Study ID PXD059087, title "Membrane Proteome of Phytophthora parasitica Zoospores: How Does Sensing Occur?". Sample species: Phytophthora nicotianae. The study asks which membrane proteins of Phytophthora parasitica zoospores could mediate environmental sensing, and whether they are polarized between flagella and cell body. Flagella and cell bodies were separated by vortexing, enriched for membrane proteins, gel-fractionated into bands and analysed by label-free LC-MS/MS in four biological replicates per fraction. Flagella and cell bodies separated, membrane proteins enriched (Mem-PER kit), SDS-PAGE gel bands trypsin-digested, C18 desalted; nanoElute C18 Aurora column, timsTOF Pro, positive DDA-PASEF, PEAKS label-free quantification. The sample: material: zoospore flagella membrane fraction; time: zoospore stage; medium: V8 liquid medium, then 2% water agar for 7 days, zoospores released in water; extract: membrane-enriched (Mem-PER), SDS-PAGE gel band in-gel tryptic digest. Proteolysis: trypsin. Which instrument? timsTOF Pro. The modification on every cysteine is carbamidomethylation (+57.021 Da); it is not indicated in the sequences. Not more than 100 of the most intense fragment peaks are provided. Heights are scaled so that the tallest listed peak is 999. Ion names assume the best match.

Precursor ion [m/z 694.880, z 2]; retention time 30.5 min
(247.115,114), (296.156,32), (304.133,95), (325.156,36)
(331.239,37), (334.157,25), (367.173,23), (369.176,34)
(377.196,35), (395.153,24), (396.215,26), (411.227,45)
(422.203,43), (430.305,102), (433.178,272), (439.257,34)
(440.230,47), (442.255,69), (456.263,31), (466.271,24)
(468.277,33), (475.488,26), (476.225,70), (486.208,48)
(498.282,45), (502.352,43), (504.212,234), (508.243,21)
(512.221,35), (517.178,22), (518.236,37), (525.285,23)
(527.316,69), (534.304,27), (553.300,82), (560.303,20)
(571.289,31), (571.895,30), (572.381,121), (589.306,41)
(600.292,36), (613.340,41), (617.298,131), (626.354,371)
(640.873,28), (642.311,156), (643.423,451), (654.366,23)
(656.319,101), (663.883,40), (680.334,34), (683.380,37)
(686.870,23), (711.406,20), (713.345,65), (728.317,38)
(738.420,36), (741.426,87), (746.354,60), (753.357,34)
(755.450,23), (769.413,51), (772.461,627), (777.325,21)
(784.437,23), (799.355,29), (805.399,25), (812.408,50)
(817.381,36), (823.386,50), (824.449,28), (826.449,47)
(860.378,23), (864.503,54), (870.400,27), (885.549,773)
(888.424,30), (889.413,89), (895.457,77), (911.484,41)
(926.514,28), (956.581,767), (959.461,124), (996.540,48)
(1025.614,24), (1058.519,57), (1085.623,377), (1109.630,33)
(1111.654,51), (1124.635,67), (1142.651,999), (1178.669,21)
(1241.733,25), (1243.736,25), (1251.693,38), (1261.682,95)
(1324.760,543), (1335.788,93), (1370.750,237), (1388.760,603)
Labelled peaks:
m/z 331.239: y3 +LAK
m/z 430.305: y4 +V
m/z 572.381: y6 +AA
m/z 643.423: y7 +A
m/z 772.461: y8 +E
m/z 885.549: y9 +L
m/z 956.581: y10 +A
m/z 1085.623: y11 +E
m/z 1142.651: y12 +G
m/z 1241.733: y13 +V
m/z 247.115: b2 +M[Oxidation]V
m/z 304.133: b3 +G
m/z 433.178: b4 +E
m/z 504.212: b5 +A
m/z 617.298: b6 +L
m/z 746.354: b7 +E
m/z 817.381: b8 +A
m/z 888.424: b9 +A
m/z 959.461: b10 +A
m/z 1058.519: b11 +V
m/z 534.304: y11-H2O 2+
m/z 1124.635: y12-H2O
m/z 486.208: b5-H2O
m/z 553.300: b6-CH4SO
m/z 728.317: b7-H2O
m/z 799.355: b8-H2O
m/z 870.400: b9-H2O
m/z 895.457: b10-CH4SO
m/z 589.306: a6
m/z 1388.760: precursor
Top hit: M[Oxidation]VGEALEAAAVLAK [confident]
Mods: oxidation on M1
Formula: C60H105N15O20S
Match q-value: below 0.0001
Taxon: Phytophthora nicotianae
Residues the ladder does not order: L12-K14